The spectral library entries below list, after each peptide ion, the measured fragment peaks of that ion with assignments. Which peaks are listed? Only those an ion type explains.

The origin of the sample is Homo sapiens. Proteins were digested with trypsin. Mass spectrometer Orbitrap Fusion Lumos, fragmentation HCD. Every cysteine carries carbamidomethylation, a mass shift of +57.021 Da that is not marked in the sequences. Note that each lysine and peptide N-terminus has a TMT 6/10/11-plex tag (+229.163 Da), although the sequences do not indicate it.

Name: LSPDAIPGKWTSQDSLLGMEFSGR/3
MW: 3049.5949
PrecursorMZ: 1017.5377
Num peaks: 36
120.081 17 immonium F
158.092 7 y1-17
175.119 20 y1
230.170 100 intact tag
284.124 12 int PDA
315.259 30 a1
343.255 54 b1
371.157 14 int SPDA
430.286 58 b2
466.238 25 y4
512.339 8 int PGK
595.273 8 y5
642.366 66 b4
669.414 26 b9^2
713.402 55 b5
726.329 10 y6
762.451 21 b10^2
783.349 19 y7
798.491 21 a6
812.979 20 b11^2
826.487 55 b6
896.435 14 y8
978.028 31 b14^2
1011.538 15 p-18^3
1011.867 52 p-17^3
1021.549 14 b15^2
1036.019 10 y16^2
1096.543 55 y10
1104.563 15 y18-17^2
1113.064 94 y18^2
1205.137 16 y20^2
1211.567 12 y11
1354.675 10 y23^2
1355.180 28 y23^2 M+1
1426.666 10 y13
1527.720 13 y14
P(correct): 0.99